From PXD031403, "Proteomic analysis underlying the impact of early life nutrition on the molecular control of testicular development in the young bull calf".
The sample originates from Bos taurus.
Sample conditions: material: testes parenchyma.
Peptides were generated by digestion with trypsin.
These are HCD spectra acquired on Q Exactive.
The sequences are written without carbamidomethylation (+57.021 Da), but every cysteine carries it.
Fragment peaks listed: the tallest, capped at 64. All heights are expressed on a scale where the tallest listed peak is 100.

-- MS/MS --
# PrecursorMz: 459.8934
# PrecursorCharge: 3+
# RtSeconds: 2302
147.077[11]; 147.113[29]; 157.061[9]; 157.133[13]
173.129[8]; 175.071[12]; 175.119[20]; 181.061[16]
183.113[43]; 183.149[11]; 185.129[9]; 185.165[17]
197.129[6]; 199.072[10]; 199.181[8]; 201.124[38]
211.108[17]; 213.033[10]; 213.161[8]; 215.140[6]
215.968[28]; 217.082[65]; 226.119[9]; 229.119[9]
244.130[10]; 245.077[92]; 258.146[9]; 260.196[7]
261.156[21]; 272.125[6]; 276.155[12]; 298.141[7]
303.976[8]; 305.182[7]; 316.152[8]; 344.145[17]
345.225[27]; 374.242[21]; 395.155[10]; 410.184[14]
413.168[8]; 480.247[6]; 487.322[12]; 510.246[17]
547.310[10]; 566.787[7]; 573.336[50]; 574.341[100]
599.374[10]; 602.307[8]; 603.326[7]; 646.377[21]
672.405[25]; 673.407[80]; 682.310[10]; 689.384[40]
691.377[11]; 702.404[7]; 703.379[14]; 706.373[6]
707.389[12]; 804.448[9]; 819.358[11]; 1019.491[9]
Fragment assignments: 147.08: a2 | 147.11: y1 | 157.06: b2-H2O | 175.07: b2 | 244.13: y2-H2O | 410.18: y7++ | 510.25: y9++ | 566.79: y10++ | 602.31: y11++ | 682.31: y6 | 819.36: y7 | 1019.49: y9
Peptide call: SSAISLHYAEGDK - good
Monoisotopic mass: 1376.6572 Da; Matched intensity: 12%; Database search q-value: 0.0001; From protein: Elongation factor-like GTPase 1 (EFL1, A0AAA9TE99); Protein positions: 72-84; Protein's organism: Bos taurus; Measured neutral mass: 1376.658 Da
Likely also present: DEVIDAVR, 2+, precursor 458.74. Ions: 175.12: y1 | 245.08: b2 | 344.15: b3 | 345.23: y3 | 573.34: y5 | 672.41: y6